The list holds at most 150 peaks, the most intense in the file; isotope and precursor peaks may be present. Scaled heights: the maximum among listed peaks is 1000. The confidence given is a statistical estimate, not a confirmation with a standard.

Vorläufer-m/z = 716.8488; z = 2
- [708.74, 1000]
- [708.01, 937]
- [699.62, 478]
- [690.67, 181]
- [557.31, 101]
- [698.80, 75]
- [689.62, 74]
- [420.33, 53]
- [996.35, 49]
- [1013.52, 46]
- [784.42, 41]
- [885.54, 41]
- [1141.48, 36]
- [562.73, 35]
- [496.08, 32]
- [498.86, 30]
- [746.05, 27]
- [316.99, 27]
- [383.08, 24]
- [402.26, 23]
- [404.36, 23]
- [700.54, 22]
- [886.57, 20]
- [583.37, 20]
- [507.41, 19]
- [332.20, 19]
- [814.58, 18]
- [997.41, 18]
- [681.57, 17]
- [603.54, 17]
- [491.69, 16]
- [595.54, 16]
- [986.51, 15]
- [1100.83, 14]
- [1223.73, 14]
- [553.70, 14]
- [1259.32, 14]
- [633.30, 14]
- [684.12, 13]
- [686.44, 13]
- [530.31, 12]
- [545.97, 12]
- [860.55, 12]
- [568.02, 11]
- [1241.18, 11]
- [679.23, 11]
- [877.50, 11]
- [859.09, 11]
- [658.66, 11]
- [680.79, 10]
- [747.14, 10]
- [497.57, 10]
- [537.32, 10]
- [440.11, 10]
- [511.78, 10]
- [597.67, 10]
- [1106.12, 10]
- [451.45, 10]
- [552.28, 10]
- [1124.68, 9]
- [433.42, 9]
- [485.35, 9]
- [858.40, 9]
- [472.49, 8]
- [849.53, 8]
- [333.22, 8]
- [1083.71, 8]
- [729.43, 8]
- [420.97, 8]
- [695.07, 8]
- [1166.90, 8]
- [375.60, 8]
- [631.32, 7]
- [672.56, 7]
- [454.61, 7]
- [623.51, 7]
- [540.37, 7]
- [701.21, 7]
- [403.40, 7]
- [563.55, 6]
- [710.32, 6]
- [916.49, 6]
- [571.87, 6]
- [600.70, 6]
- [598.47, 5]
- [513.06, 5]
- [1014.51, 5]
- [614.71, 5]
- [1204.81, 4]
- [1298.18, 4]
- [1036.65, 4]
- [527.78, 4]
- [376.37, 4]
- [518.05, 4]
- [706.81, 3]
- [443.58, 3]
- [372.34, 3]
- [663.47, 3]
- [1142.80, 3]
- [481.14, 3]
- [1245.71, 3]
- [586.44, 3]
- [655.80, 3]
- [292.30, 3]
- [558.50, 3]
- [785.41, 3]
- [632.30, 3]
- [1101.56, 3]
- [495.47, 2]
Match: QYQQTGGIHSTGR
Match confidence: 0.99
Mods: none
Elemental formula: C59H93N21O21
Intensity explained: 53%
Protein match: Uncharacterized protein (M408DRAFT_30571, A0A0C3AJH1)
Taxon: Serendipita vermifera
Neutral mass: 1431.683 Da
Order taken from the database: Q1-Y2, G6-I8, H9-R13
Annotation: 708.74 is p-NH3++ | 708.01 is p-H2O++ | 557.31 is y5+ | 784.42 is y8+ | 885.54 is y9+ | 1141.48 is y11+ | 886.57 is y9+ isotope | 558.50 is y5+ isotope | 785.41 is y8+ isotope

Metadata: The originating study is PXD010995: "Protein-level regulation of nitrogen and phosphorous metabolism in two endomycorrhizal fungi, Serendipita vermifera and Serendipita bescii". This sample is of Serendipita vermifera MAFF 305830 origin. The study characterises how two endomycorrhizal Serendipitaceae fungi, Serendipita vermifera and Serendipita bescii, respond at the protein level to nitrogen or phosphorus starvation in vitro. Each fungus was grown in control, nitrogen-starved and phosphorus-starved conditions in biological triplicate, and the culture supernatant proteome was profiled, mostly with duplicate injections. Experimental condition: method: 2D LC-MS/MS, LTQ Orbitrap. Peptides were generated by digestion with trypsin. Low-resolution MS/MS; allow 0.5 m/z on fragment masses.